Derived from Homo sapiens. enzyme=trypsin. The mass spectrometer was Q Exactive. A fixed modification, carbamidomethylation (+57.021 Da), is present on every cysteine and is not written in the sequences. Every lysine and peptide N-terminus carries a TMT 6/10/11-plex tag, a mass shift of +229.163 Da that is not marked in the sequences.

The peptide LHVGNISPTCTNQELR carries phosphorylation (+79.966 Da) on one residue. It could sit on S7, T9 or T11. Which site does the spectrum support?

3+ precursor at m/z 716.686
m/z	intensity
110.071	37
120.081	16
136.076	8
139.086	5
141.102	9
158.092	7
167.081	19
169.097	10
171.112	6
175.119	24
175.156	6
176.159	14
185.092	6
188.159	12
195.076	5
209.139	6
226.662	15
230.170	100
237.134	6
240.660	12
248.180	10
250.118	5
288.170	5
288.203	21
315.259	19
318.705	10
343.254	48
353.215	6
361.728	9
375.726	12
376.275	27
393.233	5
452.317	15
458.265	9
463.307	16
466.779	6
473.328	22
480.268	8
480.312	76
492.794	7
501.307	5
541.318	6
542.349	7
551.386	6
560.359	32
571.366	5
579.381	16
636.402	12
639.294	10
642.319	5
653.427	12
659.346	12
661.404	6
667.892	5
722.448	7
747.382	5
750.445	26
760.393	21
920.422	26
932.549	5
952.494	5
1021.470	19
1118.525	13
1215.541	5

y8 at 1021.470 and y9 at 1118.525 can be explained by S7 but not by T9. Supporting ion data: y6 at 760.393, y7 at 920.422 and y8 at 1021.470. Fit: S7, not T11. The site is S7, that is, LHVGNIS(+79.97)PTCTNQELR.

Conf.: 99%
Marked peaks:
| m/z | ion |
|---|---|
| 175.119 | y1 +R |
| 288.203 | y2 +L |
| 659.346 | y5 +NQE |
| 760.393 | y6 +T |
| 920.422 | y7 +C |
| 1021.470 | y8 +T |
| 1118.525 | y9 +P |
| 343.254 | b1 +L |
| 480.312 | b2 +H |
| 240.660 | b2++ |
| 579.381 | b3 +V |
| 636.402 | b4 +G |
| 318.705 | b4++ |
| 750.445 | b5 +N |
| 375.726 | b5++ |
| 158.092 | y1-NH3 |
| 642.319 | y5-NH3 |
| 932.549 | b7-H3PO4 |
| 466.779 | b7-H3PO4++ |
| 315.259 | a1 |
| 452.317 | a2 |
| 551.386 | a3 |
| 722.448 | a5 |
| 209.139 | internal-HV-CO |
| 237.134 | internal-HV |
| 110.071 | imm H |
| 230.170 | tag ion |